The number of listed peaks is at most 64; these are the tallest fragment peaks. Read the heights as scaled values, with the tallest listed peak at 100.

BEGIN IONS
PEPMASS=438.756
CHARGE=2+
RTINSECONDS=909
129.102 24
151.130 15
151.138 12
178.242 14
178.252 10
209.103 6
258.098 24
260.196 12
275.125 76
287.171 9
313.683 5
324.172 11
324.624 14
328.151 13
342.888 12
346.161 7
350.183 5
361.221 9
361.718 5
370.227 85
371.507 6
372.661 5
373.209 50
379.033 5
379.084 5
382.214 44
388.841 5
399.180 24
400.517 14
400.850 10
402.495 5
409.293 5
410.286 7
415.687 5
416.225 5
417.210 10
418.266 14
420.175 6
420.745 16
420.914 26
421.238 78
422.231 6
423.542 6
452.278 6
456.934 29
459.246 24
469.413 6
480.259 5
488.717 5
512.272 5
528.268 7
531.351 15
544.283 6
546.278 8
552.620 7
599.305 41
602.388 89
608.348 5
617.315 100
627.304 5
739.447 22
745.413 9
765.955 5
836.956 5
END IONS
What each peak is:
260.196: y2
418.266: y4
531.351: y5
602.388: y6
739.447: y7
370.227: y7++
275.125: b2
346.161: b3
459.246: b4
546.278: b5
617.315: b6
745.413: b7
373.209: b7++
361.221: y7-H2O++
328.151: b3-H2O
528.268: b5-H2O
599.305: b6-H2O
209.103: int HA
287.171: int SAK
Suggested sequence: HHAISAKL (99%)
Molecular formula: C39H65N13O10 | Bonds covered: 7 of 7 | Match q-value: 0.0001 | Order not fixed by the main ion series: none

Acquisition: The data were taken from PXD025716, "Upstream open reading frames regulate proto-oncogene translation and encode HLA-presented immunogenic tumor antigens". The sample was obtained from Homo sapiens. Sample preparation did not include digestion with a protease. The peptide ions were fragmented by CID.